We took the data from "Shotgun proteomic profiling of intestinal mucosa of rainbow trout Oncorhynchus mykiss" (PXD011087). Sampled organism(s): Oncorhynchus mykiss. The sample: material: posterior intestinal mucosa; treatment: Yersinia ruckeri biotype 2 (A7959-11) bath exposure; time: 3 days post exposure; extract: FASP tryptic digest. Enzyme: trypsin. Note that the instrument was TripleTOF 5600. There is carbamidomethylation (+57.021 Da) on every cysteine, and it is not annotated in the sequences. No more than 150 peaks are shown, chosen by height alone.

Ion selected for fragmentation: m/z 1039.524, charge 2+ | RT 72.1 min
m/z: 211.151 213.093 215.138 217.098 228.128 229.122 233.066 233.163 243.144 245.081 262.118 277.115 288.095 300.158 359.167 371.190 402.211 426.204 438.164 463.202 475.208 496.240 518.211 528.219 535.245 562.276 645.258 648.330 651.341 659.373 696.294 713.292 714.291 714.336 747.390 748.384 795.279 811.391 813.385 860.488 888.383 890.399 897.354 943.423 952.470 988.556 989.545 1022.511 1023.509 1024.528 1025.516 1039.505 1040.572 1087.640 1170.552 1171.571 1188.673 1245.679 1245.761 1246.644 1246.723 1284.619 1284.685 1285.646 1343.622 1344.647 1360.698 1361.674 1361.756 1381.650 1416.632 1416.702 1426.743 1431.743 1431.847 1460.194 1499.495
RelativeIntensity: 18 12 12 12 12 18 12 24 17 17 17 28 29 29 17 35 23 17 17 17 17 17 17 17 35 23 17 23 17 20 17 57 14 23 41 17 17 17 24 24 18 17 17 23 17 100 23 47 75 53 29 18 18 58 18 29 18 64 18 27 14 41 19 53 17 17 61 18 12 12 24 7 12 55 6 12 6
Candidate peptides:
1. ALDAFEADGTVGAIVLTGSDR (confidence 0.99)
Modified residues: none; Molecular formula: C89H144N24O33; Theoretical neutral mass: 2077.0328 Da; Matched intensity: 28%; Bond coverage: 11 of 20; Neutral mass: 2077.033 Da
Peak identities: 300.158 [b3]; 359.167 [y3-H2O]; 371.190 [b4]; 518.211 [y5-NH3]; 535.245 [y5]; 648.330 [y6]; 747.390 [y7]; 860.488 [y8]; 890.399 [b9]; 988.556 [y10]; 1188.673 [y12]; 1245.679 [y13]; 1360.698 [y14]; 1431.743 [y15]